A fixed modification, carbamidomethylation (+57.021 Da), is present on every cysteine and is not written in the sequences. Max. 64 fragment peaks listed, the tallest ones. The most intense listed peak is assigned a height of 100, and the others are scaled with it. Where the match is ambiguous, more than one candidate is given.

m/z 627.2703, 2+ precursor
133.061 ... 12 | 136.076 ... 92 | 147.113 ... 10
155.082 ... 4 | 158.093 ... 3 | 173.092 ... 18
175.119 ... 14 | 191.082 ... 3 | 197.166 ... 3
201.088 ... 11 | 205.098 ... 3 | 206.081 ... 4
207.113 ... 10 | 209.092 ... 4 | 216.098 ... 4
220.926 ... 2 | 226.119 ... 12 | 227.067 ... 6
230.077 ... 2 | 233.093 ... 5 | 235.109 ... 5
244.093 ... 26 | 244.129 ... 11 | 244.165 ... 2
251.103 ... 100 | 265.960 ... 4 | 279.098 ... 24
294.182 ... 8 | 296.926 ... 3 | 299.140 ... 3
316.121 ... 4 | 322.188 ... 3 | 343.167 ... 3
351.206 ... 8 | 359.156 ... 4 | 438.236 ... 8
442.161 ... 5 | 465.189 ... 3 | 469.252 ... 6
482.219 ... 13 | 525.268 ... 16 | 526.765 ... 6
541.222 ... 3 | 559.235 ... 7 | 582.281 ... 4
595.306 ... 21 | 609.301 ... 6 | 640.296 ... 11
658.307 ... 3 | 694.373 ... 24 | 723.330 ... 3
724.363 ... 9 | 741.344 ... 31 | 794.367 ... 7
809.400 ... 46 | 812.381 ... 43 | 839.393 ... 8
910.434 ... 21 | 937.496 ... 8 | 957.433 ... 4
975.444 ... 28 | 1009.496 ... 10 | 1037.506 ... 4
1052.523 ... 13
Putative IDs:
1) DYYATDSSGFK	almost certain
Precursor mass error: +1.0 ppm | Bond coverage: 9 of 10 | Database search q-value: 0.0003 | Organism: Bombyx mori | Precursor neutral mass: 1252.526 Da | Order not fixed by the main ion series: D1-Y2
Peaks accounted for: imm Y 136.076; y1 147.113; internal AT-H2O 155.082; internal AT 173.092; internal GF 205.098; internal YA-CO 207.113; internal YA 235.109; a2 251.103; b2 279.098; y2 294.182; y3 351.206; y4 438.236; b3 442.161; y5 525.268; y6 640.296; y7-H2O 723.330; y7 741.344; y8-H2O 794.367; y8 812.381; y9-H2O 957.433; y9 975.444
Probably co-isolated: AEDKDVICFR, 2+, precursor 626.80. Ions: y1 175.119; b2 201.088; y2 322.188; y3 482.219; b5 559.235; y4 595.306; b6 658.307; y5 694.373; y6 809.400; y7 937.496; y8 1052.523

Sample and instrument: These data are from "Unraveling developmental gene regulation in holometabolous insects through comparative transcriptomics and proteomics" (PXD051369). The sample analysed here came from Bombyx mori. Recorded for this sample: material: whole animal; time: pupa, day 3 post-pupation; stage: pupa. The protease here was trypsin. The spectra come from Orbitrap Exploris 480, and fragmentation was by HCD.